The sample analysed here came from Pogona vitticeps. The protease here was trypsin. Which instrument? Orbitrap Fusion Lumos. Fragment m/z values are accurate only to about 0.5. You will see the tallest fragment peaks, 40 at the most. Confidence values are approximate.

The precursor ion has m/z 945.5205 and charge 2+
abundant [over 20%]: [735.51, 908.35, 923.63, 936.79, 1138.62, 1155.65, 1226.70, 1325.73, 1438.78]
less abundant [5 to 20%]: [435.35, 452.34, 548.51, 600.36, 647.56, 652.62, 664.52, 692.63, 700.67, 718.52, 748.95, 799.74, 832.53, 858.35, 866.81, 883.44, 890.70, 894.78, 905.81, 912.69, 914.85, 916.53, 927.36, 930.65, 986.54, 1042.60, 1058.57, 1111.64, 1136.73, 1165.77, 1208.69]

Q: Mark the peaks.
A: y11 at 1058.57, y12 +P at 1155.65, y13 +A at 1226.70, y14 +V at 1325.73, y15 +I at 1438.78, y17++ +HR at 866.81, b4 at 452.34, b6 +IV at 664.52, b7 +A at 735.51, b8 +P at 832.53, b10 +PG at 986.54, b12++ +GR at 600.36, y12-NH3 at 1138.62, y13-H2O at 1208.69, b4-NH3 at 435.35, b7-NH3 at 718.52, p-H2O++ at 936.79

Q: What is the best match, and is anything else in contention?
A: TGHRIVAPPGGRSNITSLG
Match probability: 99%

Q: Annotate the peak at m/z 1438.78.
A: The identity of the m/z 1438.78 peak is y15: the last 15 residues (IVAPPGGRSNITSLG), charge 1+.